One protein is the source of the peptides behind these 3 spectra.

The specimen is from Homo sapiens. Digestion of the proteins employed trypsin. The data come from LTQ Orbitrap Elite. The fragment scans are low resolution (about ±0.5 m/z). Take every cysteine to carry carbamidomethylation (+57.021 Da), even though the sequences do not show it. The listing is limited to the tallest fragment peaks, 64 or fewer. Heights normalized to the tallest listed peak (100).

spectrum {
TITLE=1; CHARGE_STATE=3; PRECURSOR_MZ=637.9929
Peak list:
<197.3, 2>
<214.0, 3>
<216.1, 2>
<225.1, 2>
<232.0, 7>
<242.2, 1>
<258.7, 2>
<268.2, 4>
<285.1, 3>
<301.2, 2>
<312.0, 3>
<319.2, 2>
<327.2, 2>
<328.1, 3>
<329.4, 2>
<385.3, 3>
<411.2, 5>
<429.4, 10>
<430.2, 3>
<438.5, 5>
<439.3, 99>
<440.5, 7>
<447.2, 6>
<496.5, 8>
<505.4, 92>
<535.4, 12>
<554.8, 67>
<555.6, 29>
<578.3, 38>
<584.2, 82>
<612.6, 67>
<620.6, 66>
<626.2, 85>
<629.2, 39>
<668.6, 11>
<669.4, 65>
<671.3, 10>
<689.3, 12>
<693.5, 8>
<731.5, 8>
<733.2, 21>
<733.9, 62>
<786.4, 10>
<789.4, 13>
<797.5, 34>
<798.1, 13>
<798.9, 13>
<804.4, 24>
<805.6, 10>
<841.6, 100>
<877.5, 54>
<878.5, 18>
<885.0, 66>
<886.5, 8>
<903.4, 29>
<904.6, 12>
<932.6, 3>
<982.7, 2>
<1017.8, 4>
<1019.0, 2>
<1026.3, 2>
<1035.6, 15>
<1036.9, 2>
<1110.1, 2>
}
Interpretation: SGSSQELDVK[+4.0251]PSASPQER[+6.0201]
Chance of being right: 0.99
Competing matches: -
Ions assigned: 535.4: y4; 268.2: y4^2; 693.5: y6; 877.5: y8; 439.3: y8^2; 505.4: y9^2; 554.8: y10^2; 612.6: y11^2; 797.5: y14^2; 232.0: b3; 319.2: b4; 447.2: b5; 804.4: b8; 903.4: b9; 1035.6: b10; 496.5: y9-H2O^2; 301.2: b4-H2O; 671.3: b7-H2O; 786.4: b8-H2O; 886.5: b9-NH3; 689.3: b7 or b14^2; 878.5: y8 M+1; 904.6: b9 M+1

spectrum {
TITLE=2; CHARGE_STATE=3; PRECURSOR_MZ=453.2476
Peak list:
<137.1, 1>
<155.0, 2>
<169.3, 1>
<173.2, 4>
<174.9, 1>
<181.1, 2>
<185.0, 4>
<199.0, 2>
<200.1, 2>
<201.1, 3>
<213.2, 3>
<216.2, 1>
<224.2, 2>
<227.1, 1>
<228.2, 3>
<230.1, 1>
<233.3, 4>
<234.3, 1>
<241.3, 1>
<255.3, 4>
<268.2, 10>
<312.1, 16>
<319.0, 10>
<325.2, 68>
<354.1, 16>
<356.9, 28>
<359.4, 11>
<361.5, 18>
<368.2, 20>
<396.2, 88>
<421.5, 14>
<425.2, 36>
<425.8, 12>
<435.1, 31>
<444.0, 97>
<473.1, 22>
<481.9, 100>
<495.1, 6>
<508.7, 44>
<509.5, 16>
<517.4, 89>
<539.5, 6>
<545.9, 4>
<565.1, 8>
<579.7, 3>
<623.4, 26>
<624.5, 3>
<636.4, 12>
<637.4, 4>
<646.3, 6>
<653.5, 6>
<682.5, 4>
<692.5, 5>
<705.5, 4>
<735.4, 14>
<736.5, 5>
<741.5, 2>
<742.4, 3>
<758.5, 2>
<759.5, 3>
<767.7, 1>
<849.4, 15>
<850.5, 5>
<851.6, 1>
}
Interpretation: SAHATAPVNIAGSR[+6.0201]
Chance of being right: 0.98
Competing matches: -
Ions assigned: 181.1: y1; 268.2: y2; 325.2: y3; 396.2: y4; 255.3: y5^2; 623.4: y6; 312.1: y6^2; 361.5: y7^2; 636.4: b7; 319.0: b7^2; 735.4: b8; 368.2: b8^2; 849.4: b9; 425.2: b9^2; 481.9: b10^2; 517.4: b11^2; 545.9: b12^2; 359.4: b8-H2O^2; 624.5: y6 M+1; 637.4: b7 M+1; 736.5: b8 M+1; 850.5: b9 M+1

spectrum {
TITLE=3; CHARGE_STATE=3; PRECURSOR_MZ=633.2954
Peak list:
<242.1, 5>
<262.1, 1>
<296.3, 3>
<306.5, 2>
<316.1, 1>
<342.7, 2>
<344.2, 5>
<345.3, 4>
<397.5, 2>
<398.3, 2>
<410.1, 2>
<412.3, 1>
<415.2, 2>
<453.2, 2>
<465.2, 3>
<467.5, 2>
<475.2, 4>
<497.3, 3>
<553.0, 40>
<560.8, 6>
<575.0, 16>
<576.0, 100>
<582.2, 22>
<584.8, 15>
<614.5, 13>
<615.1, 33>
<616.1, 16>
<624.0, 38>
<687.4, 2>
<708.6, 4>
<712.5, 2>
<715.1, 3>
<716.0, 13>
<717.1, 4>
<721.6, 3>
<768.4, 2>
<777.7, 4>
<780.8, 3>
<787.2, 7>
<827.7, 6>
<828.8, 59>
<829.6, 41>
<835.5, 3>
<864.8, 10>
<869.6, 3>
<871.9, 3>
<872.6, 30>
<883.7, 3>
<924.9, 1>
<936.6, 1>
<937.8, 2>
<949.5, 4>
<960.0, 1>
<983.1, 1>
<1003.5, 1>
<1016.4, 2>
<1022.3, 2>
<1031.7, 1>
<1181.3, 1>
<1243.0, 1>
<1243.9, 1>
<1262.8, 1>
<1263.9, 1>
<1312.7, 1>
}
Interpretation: GPSPEGSSSTESSPEHPPK[+4.0251]
Chance of being right: 0.99
Competing matches: -
Ions assigned: 398.3: y7^2; 687.4: y13^2; 716.0: y14^2; 780.8: y15^2; 828.8: y16^2; 872.6: y17^2; 582.2: y17^3; 614.5: y18^3; 242.1: b3; 1016.4: b11

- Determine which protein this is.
  Serine/arginine repetitive matrix protein 2 (SRRM2, Q9UQ35).